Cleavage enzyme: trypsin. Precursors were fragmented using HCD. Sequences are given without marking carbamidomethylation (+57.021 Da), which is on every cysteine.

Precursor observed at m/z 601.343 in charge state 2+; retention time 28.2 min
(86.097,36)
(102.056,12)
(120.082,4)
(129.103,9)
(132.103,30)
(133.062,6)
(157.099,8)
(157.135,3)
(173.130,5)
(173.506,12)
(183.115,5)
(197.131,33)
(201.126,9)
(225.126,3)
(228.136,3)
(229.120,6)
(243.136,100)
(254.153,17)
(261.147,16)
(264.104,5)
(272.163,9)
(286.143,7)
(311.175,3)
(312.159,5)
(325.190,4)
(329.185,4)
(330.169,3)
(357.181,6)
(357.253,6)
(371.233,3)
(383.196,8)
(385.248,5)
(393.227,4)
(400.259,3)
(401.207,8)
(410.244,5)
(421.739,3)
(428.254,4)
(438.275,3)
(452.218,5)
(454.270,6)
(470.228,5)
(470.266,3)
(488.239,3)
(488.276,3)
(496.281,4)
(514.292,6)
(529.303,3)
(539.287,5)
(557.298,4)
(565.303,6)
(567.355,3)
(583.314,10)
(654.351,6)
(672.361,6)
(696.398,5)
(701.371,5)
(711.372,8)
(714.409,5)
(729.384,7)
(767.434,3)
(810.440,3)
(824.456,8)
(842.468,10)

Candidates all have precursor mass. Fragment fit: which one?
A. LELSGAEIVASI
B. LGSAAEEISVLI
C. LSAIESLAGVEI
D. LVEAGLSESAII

Option C, LSAIESLAGVEI.

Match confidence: 99%
Assigned peaks: 86.097 is imm L/I | 102.056 is imm E | 129.103 is int(GV-28) | 132.103 is y1 | 157.099 is int(GV) | 173.130 is a2 | 183.115 is b2-18 | 201.126 is b2 | 228.136 is int(AGV) | 229.120 is int(VE) | 243.136 is y2-18 | 254.153 is b3-18 | 261.147 is y2 | 272.163 is b3 | 286.143 is int(GVE) | 312.159 is int(IES-18) | 329.185 is int(SLAG) | 330.169 is int(IES) | 357.181 is int(AGVE) | 357.253 is a4 | 385.248 is b4 | 401.207 is int(SAIE) | 470.266 is y5-18 | 488.276 is y5 | 496.281 is b5-18 | 514.292 is b5 | 583.314 is b6-18 | 696.398 is b7-18 | 714.409 is b7 | 767.434 is b8-18 | 824.456 is b9-18 | 842.468 is b9